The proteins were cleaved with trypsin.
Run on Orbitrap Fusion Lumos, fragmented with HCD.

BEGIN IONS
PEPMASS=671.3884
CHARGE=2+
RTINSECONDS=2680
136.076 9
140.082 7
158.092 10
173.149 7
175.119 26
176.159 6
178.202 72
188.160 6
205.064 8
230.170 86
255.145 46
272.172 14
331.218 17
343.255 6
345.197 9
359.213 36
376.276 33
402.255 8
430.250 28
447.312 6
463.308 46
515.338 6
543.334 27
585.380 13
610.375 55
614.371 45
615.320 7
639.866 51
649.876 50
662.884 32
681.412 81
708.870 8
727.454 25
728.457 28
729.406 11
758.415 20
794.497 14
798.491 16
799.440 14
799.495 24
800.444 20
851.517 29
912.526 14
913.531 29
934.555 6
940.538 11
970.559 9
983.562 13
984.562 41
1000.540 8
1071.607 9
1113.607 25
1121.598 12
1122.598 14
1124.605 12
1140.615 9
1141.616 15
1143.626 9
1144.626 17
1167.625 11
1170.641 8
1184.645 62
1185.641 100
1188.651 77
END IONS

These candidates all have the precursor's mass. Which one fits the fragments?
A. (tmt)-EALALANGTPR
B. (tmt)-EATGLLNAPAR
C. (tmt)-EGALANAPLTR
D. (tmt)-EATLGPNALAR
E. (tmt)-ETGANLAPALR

Candidate A. For the b and y ions, the match counts are 12 for A, 5 for B, 3 for C, 5 for D and 3 for E.

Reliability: secure, 99%
Fragment matches: 175.119 is y(1) | 272.172 is y(2) | 615.320 is y(6) | 799.440 is y(8) | 983.562 is y(10) | 359.213 is b(1) | 430.250 is b(2) | 543.334 is b(3) | 614.371 is b(4) | 727.454 is b(5) | 798.491 is b(6) | 912.526 is b(7) | 158.092 is y(1)-NH3 | 255.145 is y(2)-NH3 | 331.218 is a(1) | 402.255 is a(2) | 515.338 is a(3) | 230.170 is tag ion